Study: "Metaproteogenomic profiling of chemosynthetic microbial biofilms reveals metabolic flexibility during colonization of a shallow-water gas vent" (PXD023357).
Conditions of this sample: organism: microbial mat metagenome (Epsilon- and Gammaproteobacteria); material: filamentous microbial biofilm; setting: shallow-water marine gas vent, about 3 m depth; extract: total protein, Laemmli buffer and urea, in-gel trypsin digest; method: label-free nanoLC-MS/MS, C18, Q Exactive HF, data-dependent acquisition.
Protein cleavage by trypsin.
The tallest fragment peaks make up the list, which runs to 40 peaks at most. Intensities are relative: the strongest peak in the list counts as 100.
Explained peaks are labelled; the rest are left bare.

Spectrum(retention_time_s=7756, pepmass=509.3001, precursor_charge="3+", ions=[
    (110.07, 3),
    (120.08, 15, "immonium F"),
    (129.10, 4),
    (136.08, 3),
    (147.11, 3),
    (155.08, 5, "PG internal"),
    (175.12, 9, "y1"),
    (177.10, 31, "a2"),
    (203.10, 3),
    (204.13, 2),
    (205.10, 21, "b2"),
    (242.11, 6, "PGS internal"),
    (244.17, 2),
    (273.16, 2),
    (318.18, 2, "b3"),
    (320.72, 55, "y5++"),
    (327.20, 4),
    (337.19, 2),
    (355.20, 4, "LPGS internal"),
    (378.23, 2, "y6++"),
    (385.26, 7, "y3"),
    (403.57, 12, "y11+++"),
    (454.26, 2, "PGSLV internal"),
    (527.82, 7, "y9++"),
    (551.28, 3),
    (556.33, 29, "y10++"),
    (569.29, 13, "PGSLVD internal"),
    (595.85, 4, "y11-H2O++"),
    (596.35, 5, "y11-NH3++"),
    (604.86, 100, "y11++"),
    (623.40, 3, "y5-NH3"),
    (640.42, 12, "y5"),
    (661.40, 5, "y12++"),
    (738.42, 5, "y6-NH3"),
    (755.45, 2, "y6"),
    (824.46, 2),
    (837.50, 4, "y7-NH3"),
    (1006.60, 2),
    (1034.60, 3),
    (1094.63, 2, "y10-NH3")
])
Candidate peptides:
1. GFLPGSLVDVRPIR (secure)
Modified residues: none | Chemical formula: C70H116N20O18 | Calculated mass: 1524.8776 Da | Precursor error: +0.5 ppm | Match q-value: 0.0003 | Neutral mass: 1524.878 Da